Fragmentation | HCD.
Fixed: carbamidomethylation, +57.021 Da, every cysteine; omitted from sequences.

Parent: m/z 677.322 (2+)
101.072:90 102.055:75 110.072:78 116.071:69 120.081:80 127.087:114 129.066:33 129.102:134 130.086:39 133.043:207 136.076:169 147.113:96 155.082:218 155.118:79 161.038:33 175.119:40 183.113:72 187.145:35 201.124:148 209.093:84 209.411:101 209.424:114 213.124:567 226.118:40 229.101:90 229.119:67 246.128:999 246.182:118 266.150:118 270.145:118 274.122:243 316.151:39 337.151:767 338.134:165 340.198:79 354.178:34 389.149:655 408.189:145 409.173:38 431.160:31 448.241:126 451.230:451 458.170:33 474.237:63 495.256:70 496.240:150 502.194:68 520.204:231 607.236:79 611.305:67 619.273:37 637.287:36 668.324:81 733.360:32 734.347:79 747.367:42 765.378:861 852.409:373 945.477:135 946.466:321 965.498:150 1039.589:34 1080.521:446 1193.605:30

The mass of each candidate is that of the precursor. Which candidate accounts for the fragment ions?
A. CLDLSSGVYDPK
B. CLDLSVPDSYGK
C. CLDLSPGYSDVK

CLDLSPGYSDVK, labeled C. Number of matched b and y ions: 8 for A, 8 for B and 12 for C.

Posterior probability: 99%
Fragment matches:
127.087  internal-PG-CO
129.102  y_1-H2O
130.086  y_1-NH3
133.043  a_1
136.076  Y immonium
147.113  y_1
155.082  internal-PG
183.113  internal-LS-H2O
201.124  internal-LS
229.119  internal-LD
246.128  a_2
246.182  y_2
274.122  b_2
316.151  internal-DLS
389.149  b_3
448.241  y_4
520.204  internal-PGYSD
611.305  y_5
619.273  internal-PGYSDV
668.324  y_6
747.367  y_7-H2O
765.378  y_7
852.409  y_8
965.498  y_9
1080.521  y_10
1193.605  y_11